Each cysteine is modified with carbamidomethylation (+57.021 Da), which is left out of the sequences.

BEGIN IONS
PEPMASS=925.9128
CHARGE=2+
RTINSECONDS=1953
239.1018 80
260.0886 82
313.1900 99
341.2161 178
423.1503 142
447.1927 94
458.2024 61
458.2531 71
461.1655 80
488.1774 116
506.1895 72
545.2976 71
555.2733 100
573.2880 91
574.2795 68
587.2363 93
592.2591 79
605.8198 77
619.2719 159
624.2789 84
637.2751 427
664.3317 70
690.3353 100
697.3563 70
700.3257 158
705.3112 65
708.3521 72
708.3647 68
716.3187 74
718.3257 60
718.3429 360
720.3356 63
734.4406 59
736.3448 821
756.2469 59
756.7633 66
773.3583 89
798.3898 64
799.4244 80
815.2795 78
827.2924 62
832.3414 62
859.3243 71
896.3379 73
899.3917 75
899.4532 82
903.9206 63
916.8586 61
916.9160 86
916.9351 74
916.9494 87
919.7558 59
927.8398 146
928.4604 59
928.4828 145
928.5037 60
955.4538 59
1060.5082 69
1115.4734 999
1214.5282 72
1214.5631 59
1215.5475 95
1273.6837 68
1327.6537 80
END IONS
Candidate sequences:
1. YDGSTIVPGEQGAEYQH 80%
Observed mass: 1849.811 Da
Assigned peaks: b4 (423.1503); y3 (447.1927); b5-H2O (506.1895); b6-H2O (619.2719); b6 (637.2751); a7 (708.3521); b7-H2O (718.3429); b7 (736.3448); y7 (832.3414); prec-H2O 2+ (916.9160); y10 (1115.4734); y11 (1214.5282); y12 (1327.6537)

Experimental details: The sample comes from Homo sapiens. Proteolytic enzyme: trypsin. What were the spectra measured on? autoflex.